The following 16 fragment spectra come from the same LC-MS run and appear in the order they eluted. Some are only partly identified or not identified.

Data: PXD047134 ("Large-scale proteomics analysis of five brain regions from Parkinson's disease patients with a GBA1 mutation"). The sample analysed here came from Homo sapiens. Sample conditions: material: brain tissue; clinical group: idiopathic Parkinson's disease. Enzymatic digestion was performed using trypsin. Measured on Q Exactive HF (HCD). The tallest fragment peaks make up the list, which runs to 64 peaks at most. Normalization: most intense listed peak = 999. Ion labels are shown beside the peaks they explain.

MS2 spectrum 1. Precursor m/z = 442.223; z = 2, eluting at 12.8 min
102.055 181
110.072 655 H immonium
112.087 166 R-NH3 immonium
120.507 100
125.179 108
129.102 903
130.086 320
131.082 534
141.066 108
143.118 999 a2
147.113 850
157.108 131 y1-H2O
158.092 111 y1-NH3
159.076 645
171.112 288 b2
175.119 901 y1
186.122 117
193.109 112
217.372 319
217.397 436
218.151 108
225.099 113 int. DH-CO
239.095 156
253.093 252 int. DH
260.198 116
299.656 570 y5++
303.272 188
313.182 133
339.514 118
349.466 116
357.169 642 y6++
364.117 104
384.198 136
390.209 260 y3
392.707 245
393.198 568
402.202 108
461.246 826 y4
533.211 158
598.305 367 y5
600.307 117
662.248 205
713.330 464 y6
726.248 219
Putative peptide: AVDHATNR, 90%
Chemical formula: C35H58N14O13; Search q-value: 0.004

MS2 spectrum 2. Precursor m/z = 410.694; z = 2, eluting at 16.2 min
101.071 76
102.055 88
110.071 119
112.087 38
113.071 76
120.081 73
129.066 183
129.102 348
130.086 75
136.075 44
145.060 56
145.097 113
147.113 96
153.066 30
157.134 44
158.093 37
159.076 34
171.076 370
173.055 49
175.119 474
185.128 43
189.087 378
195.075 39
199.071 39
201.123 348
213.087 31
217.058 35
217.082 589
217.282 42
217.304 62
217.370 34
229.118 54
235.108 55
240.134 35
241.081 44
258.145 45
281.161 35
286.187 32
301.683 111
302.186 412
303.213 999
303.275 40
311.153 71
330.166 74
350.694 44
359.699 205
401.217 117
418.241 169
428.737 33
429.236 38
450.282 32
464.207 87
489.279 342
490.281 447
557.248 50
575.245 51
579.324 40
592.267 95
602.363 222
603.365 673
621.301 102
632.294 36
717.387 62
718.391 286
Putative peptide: unknown
Some peaks fit a peptide that may have been co-isolated: TDLADKR [z=2] - 175.12 (y1) | 217.08 (b2) | 303.21 (y2) | 330.17 (b3) | 418.24 (y3) | 489.28 (y4) | 602.36 (y5) | 717.39 (y6)

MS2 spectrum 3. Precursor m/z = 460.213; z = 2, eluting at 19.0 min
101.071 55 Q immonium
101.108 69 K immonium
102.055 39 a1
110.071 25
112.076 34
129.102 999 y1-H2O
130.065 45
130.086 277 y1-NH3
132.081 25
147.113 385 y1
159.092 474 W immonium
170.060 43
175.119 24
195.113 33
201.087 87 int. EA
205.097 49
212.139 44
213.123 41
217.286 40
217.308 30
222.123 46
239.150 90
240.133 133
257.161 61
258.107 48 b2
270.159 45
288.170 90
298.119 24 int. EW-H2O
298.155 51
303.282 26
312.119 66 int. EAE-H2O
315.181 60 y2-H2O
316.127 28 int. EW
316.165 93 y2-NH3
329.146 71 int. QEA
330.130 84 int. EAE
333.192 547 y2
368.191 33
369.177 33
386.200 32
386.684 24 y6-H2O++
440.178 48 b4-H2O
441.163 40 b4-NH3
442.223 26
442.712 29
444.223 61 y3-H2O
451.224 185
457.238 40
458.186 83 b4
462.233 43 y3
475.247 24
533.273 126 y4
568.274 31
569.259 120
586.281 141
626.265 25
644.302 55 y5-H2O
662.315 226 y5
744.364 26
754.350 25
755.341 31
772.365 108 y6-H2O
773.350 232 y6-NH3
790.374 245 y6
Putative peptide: EQEAEWK, 55%; alternatively EQEEAWK, 15%
The order of two neighbouring residues is in doubt.

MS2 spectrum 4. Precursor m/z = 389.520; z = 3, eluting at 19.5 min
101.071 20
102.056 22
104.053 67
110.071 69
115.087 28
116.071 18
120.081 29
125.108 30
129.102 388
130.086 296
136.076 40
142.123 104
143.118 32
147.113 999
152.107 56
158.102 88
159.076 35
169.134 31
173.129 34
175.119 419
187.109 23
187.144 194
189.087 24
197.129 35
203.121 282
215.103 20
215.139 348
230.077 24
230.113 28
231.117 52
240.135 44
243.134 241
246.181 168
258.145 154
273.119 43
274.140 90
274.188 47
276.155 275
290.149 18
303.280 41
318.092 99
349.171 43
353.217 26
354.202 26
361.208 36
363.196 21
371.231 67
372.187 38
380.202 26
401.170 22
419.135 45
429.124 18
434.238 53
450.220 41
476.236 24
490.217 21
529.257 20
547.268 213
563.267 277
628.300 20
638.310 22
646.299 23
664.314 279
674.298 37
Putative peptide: no reliable match

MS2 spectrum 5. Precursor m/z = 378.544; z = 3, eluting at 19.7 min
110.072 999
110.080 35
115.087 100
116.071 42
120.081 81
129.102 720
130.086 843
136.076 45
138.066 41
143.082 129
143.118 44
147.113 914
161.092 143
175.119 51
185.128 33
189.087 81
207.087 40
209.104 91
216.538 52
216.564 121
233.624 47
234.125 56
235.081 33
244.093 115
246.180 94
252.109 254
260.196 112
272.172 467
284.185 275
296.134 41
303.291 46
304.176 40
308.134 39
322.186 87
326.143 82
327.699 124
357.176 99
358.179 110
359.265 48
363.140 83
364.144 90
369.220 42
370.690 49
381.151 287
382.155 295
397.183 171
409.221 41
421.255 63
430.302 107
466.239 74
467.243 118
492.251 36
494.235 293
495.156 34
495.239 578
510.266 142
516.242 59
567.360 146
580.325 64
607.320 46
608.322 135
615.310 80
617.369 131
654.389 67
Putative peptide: unidentified

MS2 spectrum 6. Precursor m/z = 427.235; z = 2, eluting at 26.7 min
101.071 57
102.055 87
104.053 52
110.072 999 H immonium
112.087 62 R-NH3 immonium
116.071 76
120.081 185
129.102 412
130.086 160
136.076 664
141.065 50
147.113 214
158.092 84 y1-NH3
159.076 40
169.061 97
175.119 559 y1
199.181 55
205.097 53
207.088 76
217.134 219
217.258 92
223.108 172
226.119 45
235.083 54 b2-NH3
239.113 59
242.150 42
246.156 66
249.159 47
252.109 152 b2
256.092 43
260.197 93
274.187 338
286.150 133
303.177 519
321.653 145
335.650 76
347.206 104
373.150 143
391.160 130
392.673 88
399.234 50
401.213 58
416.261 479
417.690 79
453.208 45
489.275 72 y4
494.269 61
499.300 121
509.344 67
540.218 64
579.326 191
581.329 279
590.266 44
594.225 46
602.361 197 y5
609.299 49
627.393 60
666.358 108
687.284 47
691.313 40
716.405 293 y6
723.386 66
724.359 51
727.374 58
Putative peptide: HNLSLNR, 75%

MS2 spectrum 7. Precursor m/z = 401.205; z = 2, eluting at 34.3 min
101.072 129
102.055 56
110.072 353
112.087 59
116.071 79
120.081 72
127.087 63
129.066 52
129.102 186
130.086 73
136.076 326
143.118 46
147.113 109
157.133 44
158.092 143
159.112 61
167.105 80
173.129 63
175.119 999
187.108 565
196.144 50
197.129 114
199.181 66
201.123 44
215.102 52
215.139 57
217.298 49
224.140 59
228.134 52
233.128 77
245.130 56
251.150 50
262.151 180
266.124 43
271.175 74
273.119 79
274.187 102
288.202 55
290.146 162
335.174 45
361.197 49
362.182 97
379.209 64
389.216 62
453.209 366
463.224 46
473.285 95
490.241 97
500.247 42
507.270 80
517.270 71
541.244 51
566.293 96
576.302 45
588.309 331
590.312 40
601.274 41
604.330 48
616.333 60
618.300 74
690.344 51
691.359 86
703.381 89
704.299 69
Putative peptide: no reliable match

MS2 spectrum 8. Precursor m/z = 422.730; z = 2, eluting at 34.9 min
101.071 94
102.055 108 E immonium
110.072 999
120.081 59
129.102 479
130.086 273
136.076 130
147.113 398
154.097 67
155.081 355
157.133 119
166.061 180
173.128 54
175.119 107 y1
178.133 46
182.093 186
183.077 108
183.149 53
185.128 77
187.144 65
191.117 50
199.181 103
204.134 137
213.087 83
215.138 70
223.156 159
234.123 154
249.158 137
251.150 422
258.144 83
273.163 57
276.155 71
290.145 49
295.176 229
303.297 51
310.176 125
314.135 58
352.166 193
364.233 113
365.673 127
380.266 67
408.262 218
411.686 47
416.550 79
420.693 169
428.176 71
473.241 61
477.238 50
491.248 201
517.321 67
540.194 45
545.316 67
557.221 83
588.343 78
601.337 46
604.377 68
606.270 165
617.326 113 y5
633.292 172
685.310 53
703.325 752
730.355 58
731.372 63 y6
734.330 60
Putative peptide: LNEALER, 40%

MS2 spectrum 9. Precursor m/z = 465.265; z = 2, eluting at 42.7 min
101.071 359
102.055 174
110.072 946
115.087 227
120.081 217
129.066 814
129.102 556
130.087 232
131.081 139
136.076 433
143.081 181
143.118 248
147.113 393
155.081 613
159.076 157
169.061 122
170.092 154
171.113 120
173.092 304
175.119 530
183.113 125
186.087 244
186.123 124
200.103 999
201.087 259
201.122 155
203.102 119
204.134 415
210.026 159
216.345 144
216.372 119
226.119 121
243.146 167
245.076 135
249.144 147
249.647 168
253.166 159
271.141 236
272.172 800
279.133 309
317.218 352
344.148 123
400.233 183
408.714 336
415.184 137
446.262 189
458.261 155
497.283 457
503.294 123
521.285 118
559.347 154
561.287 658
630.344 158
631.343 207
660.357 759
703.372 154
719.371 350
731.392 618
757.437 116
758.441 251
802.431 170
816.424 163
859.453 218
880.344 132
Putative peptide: unassigned

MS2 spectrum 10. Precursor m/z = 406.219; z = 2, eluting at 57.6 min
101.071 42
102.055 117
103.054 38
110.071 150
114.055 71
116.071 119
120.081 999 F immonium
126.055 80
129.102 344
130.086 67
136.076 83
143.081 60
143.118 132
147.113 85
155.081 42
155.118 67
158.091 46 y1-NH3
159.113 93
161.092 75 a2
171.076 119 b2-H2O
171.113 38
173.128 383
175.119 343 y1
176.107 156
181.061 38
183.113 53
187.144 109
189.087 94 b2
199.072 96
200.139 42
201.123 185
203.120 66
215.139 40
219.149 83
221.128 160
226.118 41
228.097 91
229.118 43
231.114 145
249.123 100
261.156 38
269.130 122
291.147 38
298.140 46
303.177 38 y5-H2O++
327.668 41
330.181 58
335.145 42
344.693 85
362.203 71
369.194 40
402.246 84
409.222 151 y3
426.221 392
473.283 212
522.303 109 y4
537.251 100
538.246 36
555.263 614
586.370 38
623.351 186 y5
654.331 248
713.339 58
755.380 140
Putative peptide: STTLFSR, 60%
Likely also present: ESVFTVEGGHR [z=3] - 426.22 (y4) | 555.26 (y5) | 654.33 (y6) | 755.38 (y7)

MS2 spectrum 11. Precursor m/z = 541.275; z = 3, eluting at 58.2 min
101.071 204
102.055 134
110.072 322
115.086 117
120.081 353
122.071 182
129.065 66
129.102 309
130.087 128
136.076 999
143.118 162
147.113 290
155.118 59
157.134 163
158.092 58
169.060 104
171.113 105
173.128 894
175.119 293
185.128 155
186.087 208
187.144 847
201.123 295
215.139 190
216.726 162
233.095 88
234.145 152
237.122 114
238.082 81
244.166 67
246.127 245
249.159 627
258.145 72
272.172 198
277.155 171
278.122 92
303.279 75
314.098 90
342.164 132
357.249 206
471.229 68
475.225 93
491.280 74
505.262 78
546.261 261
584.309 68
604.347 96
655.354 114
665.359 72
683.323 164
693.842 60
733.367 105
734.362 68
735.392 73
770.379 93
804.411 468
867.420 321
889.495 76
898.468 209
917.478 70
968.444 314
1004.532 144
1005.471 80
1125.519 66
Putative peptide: unassigned

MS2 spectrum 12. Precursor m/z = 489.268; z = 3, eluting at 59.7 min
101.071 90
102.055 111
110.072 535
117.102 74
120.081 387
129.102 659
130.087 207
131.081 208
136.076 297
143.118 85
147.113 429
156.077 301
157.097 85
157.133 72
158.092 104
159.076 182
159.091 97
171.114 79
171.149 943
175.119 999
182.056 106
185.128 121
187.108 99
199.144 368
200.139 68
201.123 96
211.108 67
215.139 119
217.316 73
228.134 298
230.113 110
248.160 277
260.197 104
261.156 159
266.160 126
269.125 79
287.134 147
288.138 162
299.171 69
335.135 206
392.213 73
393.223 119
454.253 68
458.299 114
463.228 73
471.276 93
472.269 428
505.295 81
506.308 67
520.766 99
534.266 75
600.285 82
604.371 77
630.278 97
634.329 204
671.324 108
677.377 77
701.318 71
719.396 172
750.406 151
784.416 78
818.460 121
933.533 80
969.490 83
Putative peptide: no peptide assigned

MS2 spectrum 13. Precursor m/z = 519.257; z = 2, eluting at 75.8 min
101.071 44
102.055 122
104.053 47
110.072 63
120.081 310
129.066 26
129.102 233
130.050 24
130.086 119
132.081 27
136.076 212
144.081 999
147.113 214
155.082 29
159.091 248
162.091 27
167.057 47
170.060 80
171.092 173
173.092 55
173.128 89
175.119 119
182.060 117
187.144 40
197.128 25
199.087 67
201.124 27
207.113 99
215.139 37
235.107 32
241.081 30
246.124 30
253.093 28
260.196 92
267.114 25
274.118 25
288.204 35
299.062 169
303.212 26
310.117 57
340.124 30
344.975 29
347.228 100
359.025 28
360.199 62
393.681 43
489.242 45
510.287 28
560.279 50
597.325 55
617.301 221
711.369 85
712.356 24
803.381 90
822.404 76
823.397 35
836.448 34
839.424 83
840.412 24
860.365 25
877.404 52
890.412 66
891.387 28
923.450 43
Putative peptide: no confident match

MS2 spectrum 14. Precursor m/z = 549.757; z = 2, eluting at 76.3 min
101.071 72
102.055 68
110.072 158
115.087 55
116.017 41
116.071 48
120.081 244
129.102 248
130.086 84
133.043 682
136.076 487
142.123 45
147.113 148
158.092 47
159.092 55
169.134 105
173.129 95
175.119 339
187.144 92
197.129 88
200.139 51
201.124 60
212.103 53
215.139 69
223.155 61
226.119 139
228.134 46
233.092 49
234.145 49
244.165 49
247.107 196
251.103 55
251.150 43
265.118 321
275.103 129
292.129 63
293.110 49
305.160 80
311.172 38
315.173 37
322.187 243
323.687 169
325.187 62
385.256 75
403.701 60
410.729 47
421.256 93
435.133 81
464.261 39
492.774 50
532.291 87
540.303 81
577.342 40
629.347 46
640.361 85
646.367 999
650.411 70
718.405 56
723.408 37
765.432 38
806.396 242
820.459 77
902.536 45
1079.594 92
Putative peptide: unidentified

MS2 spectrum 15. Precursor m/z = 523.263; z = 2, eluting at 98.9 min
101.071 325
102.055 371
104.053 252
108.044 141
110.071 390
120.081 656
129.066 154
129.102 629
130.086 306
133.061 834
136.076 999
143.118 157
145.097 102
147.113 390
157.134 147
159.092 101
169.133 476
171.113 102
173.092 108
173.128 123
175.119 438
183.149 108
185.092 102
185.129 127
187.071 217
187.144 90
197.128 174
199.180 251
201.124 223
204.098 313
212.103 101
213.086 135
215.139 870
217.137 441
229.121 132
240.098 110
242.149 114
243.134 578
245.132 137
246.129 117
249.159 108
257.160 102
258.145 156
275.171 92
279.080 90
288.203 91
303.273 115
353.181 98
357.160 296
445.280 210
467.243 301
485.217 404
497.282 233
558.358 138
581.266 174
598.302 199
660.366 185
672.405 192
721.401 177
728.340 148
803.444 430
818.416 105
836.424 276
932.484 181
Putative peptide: no reliable match

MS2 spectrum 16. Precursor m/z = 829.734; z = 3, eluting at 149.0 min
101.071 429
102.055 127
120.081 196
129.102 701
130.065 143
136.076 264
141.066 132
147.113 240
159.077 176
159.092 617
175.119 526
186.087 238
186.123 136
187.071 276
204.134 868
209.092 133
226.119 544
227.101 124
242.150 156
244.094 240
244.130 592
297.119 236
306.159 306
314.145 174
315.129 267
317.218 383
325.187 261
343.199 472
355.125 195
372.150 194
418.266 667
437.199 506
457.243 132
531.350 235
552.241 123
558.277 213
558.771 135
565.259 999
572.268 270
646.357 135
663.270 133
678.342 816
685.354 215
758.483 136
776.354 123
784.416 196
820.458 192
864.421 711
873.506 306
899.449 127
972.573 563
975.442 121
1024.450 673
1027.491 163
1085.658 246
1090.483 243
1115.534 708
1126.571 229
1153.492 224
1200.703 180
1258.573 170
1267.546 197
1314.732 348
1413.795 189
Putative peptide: not identified
Some peaks fit a peptide that may have been co-isolated: DKVNDIVDQVITIGK [z=2] - 147.11 (y1) | 204.13 (y2) | 244.13 (b2) | 317.22 (y3) | 343.20 (b3) | 418.27 (y4) | 457.24 (b4) | 531.35 (y5) | 572.27 (b5) | 685.35 (b6) | 784.42 (b7) | 873.51 (y8) | 899.45 (b8) | 972.57 (y9) | 1085.66 (y10) | 1126.57 (b10) | 1314.73 (y12) | 1413.80 (y13)